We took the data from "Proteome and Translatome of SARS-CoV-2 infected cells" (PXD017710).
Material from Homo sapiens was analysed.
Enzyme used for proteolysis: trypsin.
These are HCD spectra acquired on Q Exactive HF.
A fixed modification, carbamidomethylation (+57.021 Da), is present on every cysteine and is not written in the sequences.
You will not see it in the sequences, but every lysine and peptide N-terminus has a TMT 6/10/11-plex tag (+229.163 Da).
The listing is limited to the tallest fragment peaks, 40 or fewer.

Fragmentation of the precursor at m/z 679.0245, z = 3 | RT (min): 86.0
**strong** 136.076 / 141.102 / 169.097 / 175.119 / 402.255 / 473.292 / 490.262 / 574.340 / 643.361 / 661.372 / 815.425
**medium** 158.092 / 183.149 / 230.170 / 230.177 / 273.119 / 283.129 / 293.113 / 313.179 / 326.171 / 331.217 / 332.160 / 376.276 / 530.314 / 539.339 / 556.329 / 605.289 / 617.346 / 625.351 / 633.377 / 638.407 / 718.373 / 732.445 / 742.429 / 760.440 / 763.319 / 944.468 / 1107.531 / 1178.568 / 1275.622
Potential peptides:
1. TAATSVPAYEPLDSLDR [99%]
PTMs: only the fixed ones
Chemical formula: C86[13C]4H144N21[15N]O31
Monoisotopic mass: 2034.0472 Da
Cleavages seen: 14 of 16
From protein: RNA-binding protein 15 (RBM15, Q96T37)
Observed mass: 2034.052 Da
Labelled peaks: immonium Y 136.076 | int PA-CO 141.102 | y1-NH3 158.092 | int PA 169.097 | y1 175.119 | tag ion 230.170 | y2-NH3 273.119 | int YE 293.113 | int PLD 326.171 | b1 331.217 | int PAY 332.160 | b2 402.255 | b3 473.292 | y4 490.262 | b4-H2O 556.329 | b4 574.340 | y5 605.289 | a5 633.377 | b5-H2O 643.361 | b5 661.372 | y6 718.373 | a6 732.445 | b6-H2O 742.429 | b6 760.440 | y7 815.425 | y8 944.468 | y9 1107.531 | y10 1178.568 | y11 1275.622